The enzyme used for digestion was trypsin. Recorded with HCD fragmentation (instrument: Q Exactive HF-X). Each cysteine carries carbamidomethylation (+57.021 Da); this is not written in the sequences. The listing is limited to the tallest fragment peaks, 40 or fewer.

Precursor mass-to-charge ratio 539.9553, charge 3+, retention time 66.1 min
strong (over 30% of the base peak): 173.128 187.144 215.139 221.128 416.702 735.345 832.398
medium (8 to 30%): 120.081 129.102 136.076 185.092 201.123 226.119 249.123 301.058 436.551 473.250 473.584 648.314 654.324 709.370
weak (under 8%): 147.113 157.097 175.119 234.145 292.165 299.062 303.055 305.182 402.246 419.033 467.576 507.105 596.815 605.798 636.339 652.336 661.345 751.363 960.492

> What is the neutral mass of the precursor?
1616.844 Da, calculated as (m/z − 1.00728) × 3.

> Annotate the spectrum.
y1-H2O	129.102
y1	147.113
a2	173.128
b2	201.123
y2	234.145
y3	305.182
y13+++	473.250
y13+++ isotope	473.584
y11++	596.815
y6	636.339
y12-NH3++	652.336
y13++	709.370
y7	751.363

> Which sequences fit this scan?
TVPQAEKLDSMLASK
Chance of being right: 99%